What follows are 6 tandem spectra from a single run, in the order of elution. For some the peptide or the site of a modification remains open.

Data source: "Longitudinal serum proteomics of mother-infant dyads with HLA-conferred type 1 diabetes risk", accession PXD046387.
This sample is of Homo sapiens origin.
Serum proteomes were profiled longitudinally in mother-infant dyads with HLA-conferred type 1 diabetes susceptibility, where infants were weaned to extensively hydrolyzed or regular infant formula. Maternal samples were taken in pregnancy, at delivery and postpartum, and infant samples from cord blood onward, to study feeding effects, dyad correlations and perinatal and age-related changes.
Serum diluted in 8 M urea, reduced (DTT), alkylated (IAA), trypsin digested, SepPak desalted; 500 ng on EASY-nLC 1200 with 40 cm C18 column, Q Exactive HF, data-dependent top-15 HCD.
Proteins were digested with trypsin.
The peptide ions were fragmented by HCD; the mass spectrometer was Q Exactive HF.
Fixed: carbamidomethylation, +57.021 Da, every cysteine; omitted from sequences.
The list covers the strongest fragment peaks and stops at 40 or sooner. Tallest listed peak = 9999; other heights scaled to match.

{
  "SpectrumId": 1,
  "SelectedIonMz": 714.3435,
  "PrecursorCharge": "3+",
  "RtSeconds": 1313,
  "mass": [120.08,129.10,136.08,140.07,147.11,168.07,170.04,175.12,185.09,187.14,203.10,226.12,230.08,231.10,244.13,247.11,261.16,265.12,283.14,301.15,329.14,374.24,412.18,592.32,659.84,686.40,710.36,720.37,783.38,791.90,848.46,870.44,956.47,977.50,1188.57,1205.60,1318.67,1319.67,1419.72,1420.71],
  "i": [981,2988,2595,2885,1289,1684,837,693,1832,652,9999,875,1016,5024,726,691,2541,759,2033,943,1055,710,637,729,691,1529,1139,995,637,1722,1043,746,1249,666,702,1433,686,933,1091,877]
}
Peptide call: TEGDGVYTLNNEKQW(diox)INK - 90%
Assigned peaks: y_1 147.11, y_2 261.16, y_3 374.24, y_5 720.37, y_6 848.46, y_7 977.50, y_9 1205.60, y_10 1318.67, y_10 2+ 659.84, y_11 1419.72, y_11 2+ 710.36, y_12 2+ 791.90, b_2 231.10, y_1-H2O 129.10, y_2-NH3 244.13, y_9-NH3 1188.57, y_12-NH3 2+ 783.38, a_2 203.10, int. GDG 230.08, int. YT-H2O 247.11, int. YT 265.12, int. GDGV 329.14, Y immonium 136.08, y_10 iso1 1319.67

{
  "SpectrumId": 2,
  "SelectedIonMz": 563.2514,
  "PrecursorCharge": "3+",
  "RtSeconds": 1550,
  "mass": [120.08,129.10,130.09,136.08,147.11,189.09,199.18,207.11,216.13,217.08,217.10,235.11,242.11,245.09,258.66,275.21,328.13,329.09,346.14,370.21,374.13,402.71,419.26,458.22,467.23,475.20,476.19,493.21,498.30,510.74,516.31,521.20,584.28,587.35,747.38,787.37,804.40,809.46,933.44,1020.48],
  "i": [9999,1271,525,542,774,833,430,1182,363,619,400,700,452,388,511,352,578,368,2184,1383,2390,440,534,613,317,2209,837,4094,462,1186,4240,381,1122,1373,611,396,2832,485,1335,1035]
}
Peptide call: FD(-h2o)EFFSEGCAPGSKK - 80% or FDE(-h2o)FFSEGCAPGSKK - 5%
The peaks do not settle the modification site.
Assigned peaks (top candidate): y_1 147.11, y_2 275.21, y_4 419.26, y_5 516.31, y_5 2+ 258.66, y_6 587.35, y_7 747.38, y_8 804.40, y_8 2+ 402.71, y_9 933.44, y_9 2+ 467.23, y_10 1020.48, y_10 2+ 510.74, y_11 2+ 584.28, b_2 245.09, b_3 374.13, b_4 521.20, y_1-H2O 129.10, y_1-NH3 130.09, y_5-H2O 498.30, y_8-NH3 787.37, y_9-H2O 2+ 458.22, a_2 217.10, a_3 346.14, a_4 493.21, int. FS-CO 207.11, int. SK 216.13, int. FS 235.11, int. PGS 242.11, int. PGSK 370.21, F immonium 120.08

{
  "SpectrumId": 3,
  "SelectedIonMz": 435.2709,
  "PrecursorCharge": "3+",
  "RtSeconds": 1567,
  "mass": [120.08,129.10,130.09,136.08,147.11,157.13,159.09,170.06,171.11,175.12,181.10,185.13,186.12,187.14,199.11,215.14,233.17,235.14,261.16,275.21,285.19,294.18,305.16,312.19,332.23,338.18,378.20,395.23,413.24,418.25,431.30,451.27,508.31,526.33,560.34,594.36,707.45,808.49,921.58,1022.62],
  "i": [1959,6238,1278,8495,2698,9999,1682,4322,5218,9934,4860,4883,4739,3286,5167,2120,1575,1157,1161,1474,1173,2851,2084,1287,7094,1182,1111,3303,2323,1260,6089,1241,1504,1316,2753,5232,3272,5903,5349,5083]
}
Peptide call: IAPTLTLYVGKK - 99%
Assigned peaks: y_1 147.11, y_2 275.21, y_3 332.23, y_4 431.30, y_5 594.36, y_6 707.45, y_7 808.49, y_8 921.58, y_9 1022.62, y_10 2+ 560.34, b_2 185.13, y_1-H2O 129.10, y_1-NH3 130.09, a_2 157.13, int. PT-CO 171.11, int. PT-H2O 181.10, int. GK 186.12, int. TL-CO 187.14, int. PT 199.11, int. TL 215.14, int. VGK 285.19, int. PTL-H2O 294.18, int. PTL 312.19, int. TLY 378.20, int. PTLT 413.24, int. PTLTL 526.33, Y immonium 136.08

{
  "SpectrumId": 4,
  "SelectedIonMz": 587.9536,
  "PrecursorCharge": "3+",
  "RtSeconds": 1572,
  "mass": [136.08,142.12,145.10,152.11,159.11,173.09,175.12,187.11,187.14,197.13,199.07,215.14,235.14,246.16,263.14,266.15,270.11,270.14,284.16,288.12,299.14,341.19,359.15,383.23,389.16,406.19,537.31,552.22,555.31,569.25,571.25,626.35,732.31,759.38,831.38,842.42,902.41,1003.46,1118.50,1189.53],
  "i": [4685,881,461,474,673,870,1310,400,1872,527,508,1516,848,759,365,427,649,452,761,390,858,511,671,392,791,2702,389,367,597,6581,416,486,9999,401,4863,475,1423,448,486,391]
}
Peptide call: no peptide assigned

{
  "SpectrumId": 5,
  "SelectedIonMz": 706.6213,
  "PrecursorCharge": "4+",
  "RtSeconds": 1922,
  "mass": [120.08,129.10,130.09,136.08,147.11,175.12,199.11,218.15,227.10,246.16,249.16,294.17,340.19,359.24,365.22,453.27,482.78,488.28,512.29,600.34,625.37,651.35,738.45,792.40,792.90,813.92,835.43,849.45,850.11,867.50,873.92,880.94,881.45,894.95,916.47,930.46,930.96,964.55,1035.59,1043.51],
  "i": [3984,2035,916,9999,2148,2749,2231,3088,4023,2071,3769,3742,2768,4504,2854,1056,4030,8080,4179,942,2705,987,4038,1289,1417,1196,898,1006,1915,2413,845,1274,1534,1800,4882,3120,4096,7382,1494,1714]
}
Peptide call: YLYEIARRH(ox)PYFYAPELLFFAK - 20% or YLYEIARRHP(ox)YFYAPELLFFAK - 15%
The peaks do not settle the modification site.
Assigned peaks (top candidate): y_1 147.11, y_2 218.15, y_3 365.22, y_4 512.29, y_5 625.37, y_6 738.45, y_7 867.50, y_8 964.55, y_8 2+ 482.78, y_9 1035.59, b_13 2+ 894.95, b_14 2+ 930.46, b_16 2+ 1043.51, y_1-H2O 129.10, y_1-NH3 130.09, a_2 249.16, int. PE-CO 199.11, int. PE 227.10, int. PEL 340.19, int. PELL 453.27, int. PELLF 600.34, F immonium 120.08, Y immonium 136.08, b_14 2+ iso1 930.96

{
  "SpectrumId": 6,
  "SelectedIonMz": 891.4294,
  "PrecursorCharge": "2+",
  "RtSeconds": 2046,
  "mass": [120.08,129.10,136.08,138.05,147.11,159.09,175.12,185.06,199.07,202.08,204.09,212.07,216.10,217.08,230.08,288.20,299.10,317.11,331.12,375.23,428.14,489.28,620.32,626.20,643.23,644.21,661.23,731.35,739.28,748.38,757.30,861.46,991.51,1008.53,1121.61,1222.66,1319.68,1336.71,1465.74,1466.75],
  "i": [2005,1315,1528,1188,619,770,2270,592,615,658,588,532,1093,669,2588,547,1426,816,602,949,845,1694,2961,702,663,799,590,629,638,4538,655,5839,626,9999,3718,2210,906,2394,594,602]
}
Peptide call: DNSKN(-nh3)SLYLQM(ox)NSLR - 25% or DNSKNSLYLQ(-nh3)M(ox)NSLR - 10%
The peaks do not settle the modification site.
Assigned peaks (top candidate): y_1 175.12, y_2 288.20, y_3 375.23, y_4 489.28, y_12 1465.74, b_2 230.08, b_3 317.11, b_2-H2O 212.07, b_3-H2O 299.10, a_2 202.08, Y immonium 136.08, y_12 iso1 1466.75